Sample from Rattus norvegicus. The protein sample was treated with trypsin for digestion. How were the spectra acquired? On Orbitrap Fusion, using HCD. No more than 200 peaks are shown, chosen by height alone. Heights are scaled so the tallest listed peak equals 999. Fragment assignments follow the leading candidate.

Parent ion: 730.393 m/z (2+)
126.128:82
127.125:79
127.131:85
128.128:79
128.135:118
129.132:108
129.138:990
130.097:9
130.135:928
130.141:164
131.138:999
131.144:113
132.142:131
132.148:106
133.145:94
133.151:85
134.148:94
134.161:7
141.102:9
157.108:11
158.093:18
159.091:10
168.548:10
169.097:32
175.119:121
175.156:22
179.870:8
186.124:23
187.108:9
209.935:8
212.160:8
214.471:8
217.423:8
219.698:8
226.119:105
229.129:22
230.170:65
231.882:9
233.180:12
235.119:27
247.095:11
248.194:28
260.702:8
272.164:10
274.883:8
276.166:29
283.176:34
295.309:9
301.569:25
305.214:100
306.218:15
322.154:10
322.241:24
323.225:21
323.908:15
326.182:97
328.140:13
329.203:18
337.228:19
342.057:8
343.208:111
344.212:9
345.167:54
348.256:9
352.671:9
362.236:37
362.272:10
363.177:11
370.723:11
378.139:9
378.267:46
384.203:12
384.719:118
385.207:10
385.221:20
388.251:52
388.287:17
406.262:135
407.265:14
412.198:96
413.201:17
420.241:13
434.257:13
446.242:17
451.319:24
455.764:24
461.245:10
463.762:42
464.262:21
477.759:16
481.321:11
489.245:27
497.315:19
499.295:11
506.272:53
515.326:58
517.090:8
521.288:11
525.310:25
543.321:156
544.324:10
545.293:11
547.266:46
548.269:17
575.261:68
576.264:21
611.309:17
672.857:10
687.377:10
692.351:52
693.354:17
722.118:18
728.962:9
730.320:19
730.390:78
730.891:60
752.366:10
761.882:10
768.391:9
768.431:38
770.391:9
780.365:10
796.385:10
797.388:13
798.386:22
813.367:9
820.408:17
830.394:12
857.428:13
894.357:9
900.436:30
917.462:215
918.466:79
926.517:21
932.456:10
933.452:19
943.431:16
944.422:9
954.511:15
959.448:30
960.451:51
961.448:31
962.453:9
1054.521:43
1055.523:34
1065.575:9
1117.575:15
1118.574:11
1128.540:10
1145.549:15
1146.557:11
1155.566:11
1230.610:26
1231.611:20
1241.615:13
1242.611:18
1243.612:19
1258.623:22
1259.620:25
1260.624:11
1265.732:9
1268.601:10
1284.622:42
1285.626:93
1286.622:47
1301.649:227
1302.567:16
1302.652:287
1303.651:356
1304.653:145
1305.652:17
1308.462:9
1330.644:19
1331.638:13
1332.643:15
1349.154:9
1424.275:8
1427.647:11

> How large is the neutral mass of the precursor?
Evaluating 2 × (m/z − 1.00728) gives 1458.771 Da.

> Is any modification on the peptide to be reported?
Yes, the peptide carries a TMTpro tag on the N-terminus.

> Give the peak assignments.
175.119 y1 +R | 343.208 y3 +PA | 506.272 y4 +Y | 692.351 y5 +W | 820.408 y6 +Q | 917.462 y7 +P | 1054.521 y8 +H | 406.262 b1 +[TMTpro]-T | 543.321 b2 +H | 768.431 b4 +PQ | 384.719 b4++ | 954.511 b5 +W | 477.759 b5++ | 1117.575 b6 +Y | 157.108 y1-H2O | 158.093 y1-NH3 | 229.129 y2-NH3 | 326.182 y3-NH3 | 489.245 y4-NH3 | 900.436 y7-NH3 | 525.310 b2-H2O | 378.267 a1 | 515.326 a2 | 926.517 a5 | 730.390 precursor++ | 363.177 HPQ internal | 412.198 PQW internal | 575.261 PQWY internal | 159.091 imm. W | 305.214 intact tag | 126.128 reporter | 127.125 reporter | 127.131 reporter | 128.128 reporter | 128.135 reporter | 129.132 reporter | 129.138 reporter | 130.135 reporter | 130.141 reporter | 131.138 reporter | 131.144 reporter | 132.142 reporter | 132.148 reporter | 133.145 reporter | 133.151 reporter | 134.148 reporter | 134.161 reporter | 306.218 intact tag iso1 | 344.212 y3 iso1 | 385.221 b4++ iso1 | 407.265 b1 iso1 | 413.201 PQW internal iso1 | 544.324 b2 iso1 | 576.264 PQWY internal iso1 | 693.354 y5 iso1 | 730.891 precursor++ iso1 | 918.466 y7 iso1 | 1055.523 y8 iso1 | 1118.574 b6 iso1

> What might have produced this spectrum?
1. [TMTpro]-THPQWYPAR (confident, 99%)